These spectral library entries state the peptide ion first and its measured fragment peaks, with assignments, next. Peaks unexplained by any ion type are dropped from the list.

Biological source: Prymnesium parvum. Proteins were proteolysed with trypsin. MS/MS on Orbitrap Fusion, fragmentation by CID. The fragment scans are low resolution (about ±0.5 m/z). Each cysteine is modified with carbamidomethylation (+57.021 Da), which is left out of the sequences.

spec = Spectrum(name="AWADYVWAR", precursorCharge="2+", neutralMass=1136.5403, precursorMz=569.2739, peakList=[
    (230.1, 216, "a2"),
    (246.3, 227, "y2"),
    (258.2, 1000, "b2"),
    (329.1, 234, "b3"),
    (432.2, 588, "y3"),
    (444.2, 182, "b4"),
    (531.3, 307, "y4"),
    (589.3, 146, "b5-H2O"),
    (607.3, 125, "b5"),
    (694.4, 188, "y5"),
    (706.2, 160, "b6"),
    (809.5, 191, "y6"),
    (880.5, 607, "y7")
])
P(correct): 99%